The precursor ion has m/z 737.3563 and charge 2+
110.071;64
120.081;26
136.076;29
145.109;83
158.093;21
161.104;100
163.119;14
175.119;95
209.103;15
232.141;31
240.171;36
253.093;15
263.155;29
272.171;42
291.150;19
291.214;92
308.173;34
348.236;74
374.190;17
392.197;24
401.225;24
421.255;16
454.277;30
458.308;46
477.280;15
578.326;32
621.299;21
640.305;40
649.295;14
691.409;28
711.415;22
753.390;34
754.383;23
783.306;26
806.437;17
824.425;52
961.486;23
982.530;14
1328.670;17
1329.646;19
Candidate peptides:
1. [iTRAQ4plex]-SFC[Carbamidomethyl]EDLTEGK[iTRAQ4plex], 0.99
PTMs: an iTRAQ 4-plex tag on the N-terminus, carbamidomethylation on C3 and an iTRAQ 4-plex tag on K10
Mass error: -5.4 ppm
Share of listed intensity explained: 31%
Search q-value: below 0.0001
From protein: Geranylgeranyl pyrophosphate synthase (Ggps1, Q9WTN0)
Organism: Mus musculus
Measured neutral mass: 1472.698 Da
Residues whose order the peaks leave open: F2-E4
Assigned peaks:
m/z 120.081: Imm-F
m/z 145.109: tag ion
m/z 232.141: b1
m/z 291.214: y1
m/z 348.236: y2
m/z 477.280: y3
m/z 578.326: y4
m/z 691.409: y5
m/z 783.306: b5
m/z 806.437: y6

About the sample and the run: The sample originates from Mus musculus. Experimental condition: material: sperm; itraq mix: Cmtm4 knockout and wild type. Digestion enzyme: trypsin. Which instrument? Q Exactive.